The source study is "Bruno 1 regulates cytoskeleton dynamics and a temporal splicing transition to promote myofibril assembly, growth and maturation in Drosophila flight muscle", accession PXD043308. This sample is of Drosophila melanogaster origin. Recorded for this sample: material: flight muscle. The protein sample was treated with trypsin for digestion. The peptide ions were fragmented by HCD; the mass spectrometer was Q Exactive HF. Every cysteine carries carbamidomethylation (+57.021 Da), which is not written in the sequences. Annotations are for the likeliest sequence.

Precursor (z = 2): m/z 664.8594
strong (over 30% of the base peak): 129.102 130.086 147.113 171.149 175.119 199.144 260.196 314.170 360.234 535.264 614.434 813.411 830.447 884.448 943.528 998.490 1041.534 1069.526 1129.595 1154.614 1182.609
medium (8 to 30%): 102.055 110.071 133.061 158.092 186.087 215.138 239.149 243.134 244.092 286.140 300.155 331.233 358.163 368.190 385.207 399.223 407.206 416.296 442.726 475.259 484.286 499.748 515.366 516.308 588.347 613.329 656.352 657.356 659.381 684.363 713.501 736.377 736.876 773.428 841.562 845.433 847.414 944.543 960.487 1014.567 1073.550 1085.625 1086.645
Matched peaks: 1069.526 -> b10, 147.113 -> y1, 813.411 -> b7, 130.086 -> y1-NH3, 129.102 -> y1-H2O, 998.490 -> b9, 884.448 -> b8, 260.196 -> y2, 1182.609 -> b11, 1041.534 -> a10, 535.264 -> b10^2+, 1154.614 -> a11, 484.286 -> b4, 499.748 -> b9^2+, 186.087 -> internal AN, 331.233 -> y3, 407.206 -> b7^2+, 239.149 -> b2-NH3, 516.308 -> y5, 684.363 -> b6, 442.726 -> b8^2+, 102.055 -> immonium E, 656.352 -> prec-NH3^2+, 613.329 -> b5, 845.433 -> y8, 358.163 -> internal LDE, 158.092 -> internal AN-CO, 1073.550 -> y10
Call: VRLDEAEANALK
Probability: 99%
Chemical formula: C56H97N17O20
Error: -4.0 ppm
Explained intensity: 52%
Bonds covered: 9 of 11
Precursor neutral mass: 1327.704 Da
Specificity: one end was not made by the enzyme
Order taken from the database: V1-R2, L3-D4